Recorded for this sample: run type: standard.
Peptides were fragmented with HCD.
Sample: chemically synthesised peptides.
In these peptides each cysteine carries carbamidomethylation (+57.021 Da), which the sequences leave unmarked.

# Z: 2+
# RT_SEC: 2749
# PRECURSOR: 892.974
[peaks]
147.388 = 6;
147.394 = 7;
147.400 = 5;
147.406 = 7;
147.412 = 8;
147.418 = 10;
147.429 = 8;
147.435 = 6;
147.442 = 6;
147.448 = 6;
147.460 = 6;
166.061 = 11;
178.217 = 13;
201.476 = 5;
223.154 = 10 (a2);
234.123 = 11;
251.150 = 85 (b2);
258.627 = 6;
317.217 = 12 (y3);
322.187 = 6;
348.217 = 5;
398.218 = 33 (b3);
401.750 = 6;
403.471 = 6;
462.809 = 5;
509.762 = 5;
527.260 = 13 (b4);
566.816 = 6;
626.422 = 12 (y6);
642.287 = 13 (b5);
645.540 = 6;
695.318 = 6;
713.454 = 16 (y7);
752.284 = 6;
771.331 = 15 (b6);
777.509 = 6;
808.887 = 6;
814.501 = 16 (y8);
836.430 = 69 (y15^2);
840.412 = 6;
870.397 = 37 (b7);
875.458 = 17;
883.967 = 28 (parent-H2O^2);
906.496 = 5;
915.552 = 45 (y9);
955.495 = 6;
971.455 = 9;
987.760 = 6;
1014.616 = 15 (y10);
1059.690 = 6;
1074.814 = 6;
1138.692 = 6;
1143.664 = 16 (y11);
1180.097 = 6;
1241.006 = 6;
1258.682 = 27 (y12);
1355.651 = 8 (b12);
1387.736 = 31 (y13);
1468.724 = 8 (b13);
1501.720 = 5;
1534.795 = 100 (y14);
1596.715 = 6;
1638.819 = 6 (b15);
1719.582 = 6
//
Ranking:
  LHFEDEVTTSPVLGLK (confidence 99%)
Molecular formula: C81H129N19O26 | Matched intensity: 68% | Backbone bonds with an ion: 13 of 15 | Precursor neutral mass: 1783.933 Da | Order taken from the database: P11-V12, G14-L15